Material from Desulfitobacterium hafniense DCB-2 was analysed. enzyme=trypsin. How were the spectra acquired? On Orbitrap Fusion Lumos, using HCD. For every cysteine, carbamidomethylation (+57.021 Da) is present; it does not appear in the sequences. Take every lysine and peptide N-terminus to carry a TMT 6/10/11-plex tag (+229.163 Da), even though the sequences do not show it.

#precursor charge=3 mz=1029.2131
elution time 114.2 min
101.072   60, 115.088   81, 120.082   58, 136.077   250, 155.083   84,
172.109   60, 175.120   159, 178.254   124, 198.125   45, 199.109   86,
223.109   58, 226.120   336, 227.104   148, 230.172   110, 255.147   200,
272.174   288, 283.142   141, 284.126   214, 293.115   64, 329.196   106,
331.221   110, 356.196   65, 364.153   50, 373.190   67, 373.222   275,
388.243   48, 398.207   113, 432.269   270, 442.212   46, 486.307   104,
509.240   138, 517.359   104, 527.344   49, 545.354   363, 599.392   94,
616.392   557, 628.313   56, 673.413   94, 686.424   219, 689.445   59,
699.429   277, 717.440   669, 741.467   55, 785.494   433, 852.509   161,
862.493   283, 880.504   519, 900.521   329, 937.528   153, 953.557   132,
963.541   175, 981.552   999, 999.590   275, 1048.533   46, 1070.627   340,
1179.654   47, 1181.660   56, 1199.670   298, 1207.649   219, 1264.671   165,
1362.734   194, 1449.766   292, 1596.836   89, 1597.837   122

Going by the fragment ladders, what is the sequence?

With m/z 1029.2131 and charge 3+, the precursor has a neutral mass of 3084.617 Da.

y-ion series, C-terminus onward, starting at 19.018 (water plus a proton):
y1 175.120: +156.102 = R
y2 272.174: +97.054 = P
y3 373.222: +101.048 = T
y4 486.307: +113.085 = L/I
y5 599.392: +113.085 = L/I
y6 686.424: +87.032 = S
y7 785.494: +99.070 = V
y8 900.521: +115.027 = D
y9 999.590: +99.069 = V
y10 1070.627: +71.037 = A
y11 1199.670: +129.043 = E
y12 1362.734: +163.064 = Y
y13 1449.766: +87.032 = S
y14 1596.836: +147.070 = F
Gap from the last y ion to MH+: 1488.79 = an unresolved gap

In the b series, reading runs from the N-terminus and begins at a proton (1.007):
b1 331.221: +330.214 = T with the terminal +229.16
b2 432.269: +101.048 = T
b3 545.354: +113.085 = L/I
b4 616.392: +71.038 = A
b5 717.440: +101.048 = T
b6 880.504: +163.064 = Y
b7 981.552: +101.048 = T
b9 1207.649: +226.097 = a gap, perhaps E + P
b10 1264.671: +57.022 = G

b 1264.671 plus y 1596.836 differs from the neutral mass plus two protons by 225.13 = a gap, perhaps P + Q

These singly charged ions give only part of the sequence: TTLATYT(226.097 Da)G(225.13 Da)FSYEAVDVSLLTPR. L = Leu or Ile.

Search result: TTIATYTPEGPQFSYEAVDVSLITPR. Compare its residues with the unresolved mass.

226.097 = PE (calculated 226.095)
225.13 = PQ (calculated 225.111)
Peptide mass: 3084.586 Da (calculated).

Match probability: 0.99
Interpreted peaks: imm Q (101.072), imm F (120.082), imm Y (136.077), GP internal (155.083), y1 (175.120), PQ-CO internal (198.125), TP internal (199.109), PQ internal (226.120), PE internal (227.104), intact tag (230.172), y2-NH3 (255.147), y2 (272.174), GPQ internal (283.142), PEG internal (284.126), YE internal (293.115), b1 (331.221), y3-NH3 (356.196), YEA internal (364.153), PQF internal (373.190), y3 (373.222), b2 (432.269), y4 (486.307), PEGPQ internal (509.240), a3 (517.359), b3-H2O (527.344), b3 (545.354), y5 (599.392), b4 (616.392), y6 (686.424), a5 (689.445), b5-H2O (699.429), b5 (717.440), y7 (785.494), a6 (852.509), b6-H2O (862.493), b6 (880.504), y8 (900.521), a7 (953.557), b7-H2O (963.541), b7 (981.552), y9 (999.590), y10 (1070.627), a9 (1179.654), y11-H2O (1181.660), y11 (1199.670), b9 (1207.649), b10 (1264.671), y12 (1362.734), y13 (1449.766), y14 (1596.836), y14 M+1 (1597.837)